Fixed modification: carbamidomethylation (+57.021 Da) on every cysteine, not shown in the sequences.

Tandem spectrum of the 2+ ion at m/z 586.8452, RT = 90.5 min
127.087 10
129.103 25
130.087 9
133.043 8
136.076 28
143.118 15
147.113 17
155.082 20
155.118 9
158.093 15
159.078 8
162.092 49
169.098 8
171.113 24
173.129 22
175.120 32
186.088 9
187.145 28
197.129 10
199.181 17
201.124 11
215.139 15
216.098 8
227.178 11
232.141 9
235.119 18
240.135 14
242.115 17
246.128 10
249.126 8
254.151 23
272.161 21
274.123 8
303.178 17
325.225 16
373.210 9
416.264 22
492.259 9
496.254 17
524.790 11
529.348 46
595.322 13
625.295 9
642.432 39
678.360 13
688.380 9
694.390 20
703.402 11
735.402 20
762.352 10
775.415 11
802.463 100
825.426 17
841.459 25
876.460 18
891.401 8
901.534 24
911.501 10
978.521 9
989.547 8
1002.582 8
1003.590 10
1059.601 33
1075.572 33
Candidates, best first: {"IGTVCILLAGR": 0.99}
Mods: only the fixed ones
Elemental formula: C51H93N15O14S
Mass error: +1.0 ppm
Matched intensity: 38%
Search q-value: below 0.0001
Precursor neutral mass: 1171.676 Da
Fragment assignments: {"y7": 802.463, "y5": 529.348, "y6": 642.432, "y10": 1059.601, "y1": 175.120, "b2": 171.113, "y8": 901.534, "b3-H2O": 254.151, "y4": 416.264, "b3": 272.161, "y3": 303.178, "a2": 143.118, "y1-NH3": 158.093, "y2": 232.141, "y9": 1002.582, "C(cam) immonium": 133.043}

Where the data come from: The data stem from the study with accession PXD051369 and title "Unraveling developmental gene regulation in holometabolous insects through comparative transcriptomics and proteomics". organism=Bombyx mori. Sample details: material: whole animal; time: pupa, day 3 post-pupation; stage: pupa. Cleavage enzyme: trypsin. Recorded with HCD fragmentation (instrument: Orbitrap Exploris 480).